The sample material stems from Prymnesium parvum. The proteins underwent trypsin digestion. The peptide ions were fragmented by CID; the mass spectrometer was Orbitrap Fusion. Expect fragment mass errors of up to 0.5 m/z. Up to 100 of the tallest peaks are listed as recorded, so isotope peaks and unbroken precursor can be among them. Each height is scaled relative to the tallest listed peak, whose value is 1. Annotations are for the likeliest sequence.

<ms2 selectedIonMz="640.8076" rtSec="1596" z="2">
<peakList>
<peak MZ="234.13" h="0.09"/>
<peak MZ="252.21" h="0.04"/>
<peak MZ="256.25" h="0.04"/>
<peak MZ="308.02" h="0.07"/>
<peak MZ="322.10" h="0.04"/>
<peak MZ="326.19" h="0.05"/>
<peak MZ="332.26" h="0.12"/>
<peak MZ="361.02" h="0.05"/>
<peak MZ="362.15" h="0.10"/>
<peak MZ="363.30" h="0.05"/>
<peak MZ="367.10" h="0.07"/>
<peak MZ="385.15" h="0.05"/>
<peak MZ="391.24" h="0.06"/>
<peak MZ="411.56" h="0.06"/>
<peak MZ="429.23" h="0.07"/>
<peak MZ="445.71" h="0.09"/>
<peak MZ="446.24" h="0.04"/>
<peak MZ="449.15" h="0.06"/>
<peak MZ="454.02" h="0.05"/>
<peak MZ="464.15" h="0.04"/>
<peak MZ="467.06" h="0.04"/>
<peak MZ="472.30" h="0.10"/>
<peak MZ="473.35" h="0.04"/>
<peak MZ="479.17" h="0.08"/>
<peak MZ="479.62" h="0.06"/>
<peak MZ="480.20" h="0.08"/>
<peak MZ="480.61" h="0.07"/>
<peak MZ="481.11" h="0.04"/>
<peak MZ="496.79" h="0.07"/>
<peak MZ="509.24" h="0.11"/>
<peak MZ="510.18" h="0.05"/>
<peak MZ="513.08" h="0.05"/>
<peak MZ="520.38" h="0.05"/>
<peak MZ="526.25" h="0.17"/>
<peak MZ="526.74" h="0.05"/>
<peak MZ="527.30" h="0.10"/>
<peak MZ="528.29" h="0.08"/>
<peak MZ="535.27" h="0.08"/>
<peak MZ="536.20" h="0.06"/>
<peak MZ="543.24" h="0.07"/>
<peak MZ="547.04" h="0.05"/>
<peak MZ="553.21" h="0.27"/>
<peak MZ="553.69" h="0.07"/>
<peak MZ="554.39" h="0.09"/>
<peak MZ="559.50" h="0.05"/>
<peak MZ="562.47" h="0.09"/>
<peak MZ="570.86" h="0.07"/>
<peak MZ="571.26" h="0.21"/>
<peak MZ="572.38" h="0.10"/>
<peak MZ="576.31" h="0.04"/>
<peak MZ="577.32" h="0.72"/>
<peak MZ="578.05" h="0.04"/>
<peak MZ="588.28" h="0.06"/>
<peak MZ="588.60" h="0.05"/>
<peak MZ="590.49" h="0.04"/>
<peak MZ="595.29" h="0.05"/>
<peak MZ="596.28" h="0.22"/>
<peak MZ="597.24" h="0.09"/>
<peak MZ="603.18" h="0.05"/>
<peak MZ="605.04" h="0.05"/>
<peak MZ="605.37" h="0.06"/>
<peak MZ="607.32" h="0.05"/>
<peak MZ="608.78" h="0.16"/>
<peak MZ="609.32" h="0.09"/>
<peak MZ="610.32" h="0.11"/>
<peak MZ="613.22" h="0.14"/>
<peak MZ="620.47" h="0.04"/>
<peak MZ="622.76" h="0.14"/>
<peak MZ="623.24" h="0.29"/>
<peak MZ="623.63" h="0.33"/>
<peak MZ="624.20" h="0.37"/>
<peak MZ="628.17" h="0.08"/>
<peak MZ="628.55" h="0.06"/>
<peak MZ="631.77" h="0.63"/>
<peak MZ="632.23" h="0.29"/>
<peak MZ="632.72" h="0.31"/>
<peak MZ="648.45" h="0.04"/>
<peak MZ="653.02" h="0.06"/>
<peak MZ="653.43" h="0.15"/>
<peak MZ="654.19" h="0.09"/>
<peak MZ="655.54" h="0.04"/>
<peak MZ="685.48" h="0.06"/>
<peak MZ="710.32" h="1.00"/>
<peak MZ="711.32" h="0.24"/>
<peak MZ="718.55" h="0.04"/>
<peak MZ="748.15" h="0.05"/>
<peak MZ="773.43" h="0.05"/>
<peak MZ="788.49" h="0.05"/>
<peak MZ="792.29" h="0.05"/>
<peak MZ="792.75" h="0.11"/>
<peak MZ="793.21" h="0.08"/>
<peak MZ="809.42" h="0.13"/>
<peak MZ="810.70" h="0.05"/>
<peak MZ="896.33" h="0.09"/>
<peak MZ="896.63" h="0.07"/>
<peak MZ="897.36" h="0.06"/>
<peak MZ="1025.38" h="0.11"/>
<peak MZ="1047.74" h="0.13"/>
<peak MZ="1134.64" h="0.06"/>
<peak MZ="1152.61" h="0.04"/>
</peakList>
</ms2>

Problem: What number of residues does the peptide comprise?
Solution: It has 13 residues.

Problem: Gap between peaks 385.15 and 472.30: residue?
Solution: They sit 87.15 apart, and that matches serine (S) (residue mass 87.03).

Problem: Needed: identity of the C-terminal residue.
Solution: Lysine, K.

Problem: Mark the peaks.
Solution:
234.13	y2+
362.15	y3+
509.24	y4+
596.28	y5+
653.43	y6+
710.32	y7+
809.42	y8+
896.33	y9+
1025.38	y10+
256.25	b3+
385.15	b4+
472.30	b5+
571.26	b6+
685.48	b8+
1134.64	b12+
553.21	b6-H2O+
610.32	b7-H2O+
631.77	precursor-H2O++
473.35	b5+ isotope
572.38	b6+ isotope
597.24	y5+ isotope
711.32	y7+ isotope

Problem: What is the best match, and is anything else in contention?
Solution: GVVESVGGSM[Oxidation]QSK
P(correct): 0.99
Alternatives: none

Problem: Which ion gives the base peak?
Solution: m/z 710.32 corresponds to y7+, i.e. the last 7 residues (GGSMQSK), charge 1+.